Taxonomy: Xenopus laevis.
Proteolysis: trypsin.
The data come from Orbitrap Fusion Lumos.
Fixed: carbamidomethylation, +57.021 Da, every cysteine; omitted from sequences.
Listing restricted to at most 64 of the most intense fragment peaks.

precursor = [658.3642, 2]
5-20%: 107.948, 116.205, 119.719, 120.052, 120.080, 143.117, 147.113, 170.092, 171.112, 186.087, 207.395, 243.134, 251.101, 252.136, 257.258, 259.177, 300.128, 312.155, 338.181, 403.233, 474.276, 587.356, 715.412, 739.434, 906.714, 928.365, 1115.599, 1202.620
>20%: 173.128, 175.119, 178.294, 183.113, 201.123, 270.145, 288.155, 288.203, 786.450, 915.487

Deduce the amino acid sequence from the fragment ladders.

Since the precursor at m/z 658.3642 has charge 2+, its neutral mass is 1314.714 Da.

From a start of water plus a proton (19.018), the y ions read from the C-terminal end:
y1 175.119: +156.101 = R
y2 288.203: +113.084 = L/I
y3 403.233: +115.030 = D
y4 474.276: +71.043 = A
y5 587.356: +113.080 = L/I
y6 715.412: +128.056 = Q
y7 786.450: +71.038 = A
y8 915.487: +129.037 = E
y10 1115.599: +200.112 = possibly L/I + S, or T + V
y11 1202.620: +87.021 = S
From the last y ion to the whole peptide (MH+): 113.10 = L/I

b ions read from the N-terminal end; the starting point is a proton (1.007):
b2 201.123: +200.116 = possibly L/I + S, or T + V
b3 288.155: +87.032 = S

Given the precursor mass, the b ion at 288.155 and the y ion at 915.487 break bonds that are 113.09 apart: L/I

The matching sequence is ISSLEAQLADLR, which has a calculated mass of 1314.714 Da. The steps do not tell L from I, so the letters chosen there are not shown by the ladders.

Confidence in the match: confident
Interpreted peaks:
- a2, 173.13
- y1, 175.12
- b2-H2O, 183.11
- b2, 201.12
- internal LE, 243.13
- b3-H2O, 270.15
- b3, 288.16
- y2, 288.20
- y3, 403.23
- y4, 474.28
- y5, 587.36
- y6, 715.41
- y7, 786.45
- y8, 915.49
- y10, 1115.60
- y11, 1202.62